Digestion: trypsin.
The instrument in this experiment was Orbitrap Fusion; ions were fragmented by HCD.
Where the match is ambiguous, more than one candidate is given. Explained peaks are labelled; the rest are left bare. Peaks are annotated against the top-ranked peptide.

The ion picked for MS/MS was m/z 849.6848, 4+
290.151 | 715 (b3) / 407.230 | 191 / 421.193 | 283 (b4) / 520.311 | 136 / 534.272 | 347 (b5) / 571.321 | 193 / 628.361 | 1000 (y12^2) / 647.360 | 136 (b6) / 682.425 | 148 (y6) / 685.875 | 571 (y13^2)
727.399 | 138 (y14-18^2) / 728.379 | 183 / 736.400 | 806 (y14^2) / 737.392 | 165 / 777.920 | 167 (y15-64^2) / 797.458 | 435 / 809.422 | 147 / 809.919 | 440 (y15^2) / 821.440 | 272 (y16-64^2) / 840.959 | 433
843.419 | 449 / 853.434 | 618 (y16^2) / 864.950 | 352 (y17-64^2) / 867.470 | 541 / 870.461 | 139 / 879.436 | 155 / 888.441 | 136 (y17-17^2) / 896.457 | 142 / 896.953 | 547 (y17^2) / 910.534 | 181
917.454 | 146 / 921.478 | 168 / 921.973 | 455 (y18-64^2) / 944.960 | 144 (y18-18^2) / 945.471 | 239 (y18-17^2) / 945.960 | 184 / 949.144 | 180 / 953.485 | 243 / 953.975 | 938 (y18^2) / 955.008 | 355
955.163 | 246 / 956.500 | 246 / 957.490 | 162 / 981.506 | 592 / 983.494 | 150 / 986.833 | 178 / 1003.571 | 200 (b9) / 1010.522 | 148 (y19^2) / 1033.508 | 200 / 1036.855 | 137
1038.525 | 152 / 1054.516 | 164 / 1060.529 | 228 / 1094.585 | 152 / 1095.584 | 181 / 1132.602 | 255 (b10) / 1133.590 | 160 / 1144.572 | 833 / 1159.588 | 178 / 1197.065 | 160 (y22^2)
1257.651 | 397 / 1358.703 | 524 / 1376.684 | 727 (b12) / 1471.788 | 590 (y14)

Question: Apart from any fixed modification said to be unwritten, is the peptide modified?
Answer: Reportable modification: yes; oxidation on M17 and deamidation on N19.

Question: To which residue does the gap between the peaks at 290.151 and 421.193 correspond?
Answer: The observed gap, 131.042, agrees with the residue mass of methionine (M), 131.040.

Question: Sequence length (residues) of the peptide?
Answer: The peptide has 31 residues.

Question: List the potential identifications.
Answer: AFAMIIDKLEEDINSSM[+15.9949]TN[+0.9840]STAASRPPVTLR
ID confidence: 98%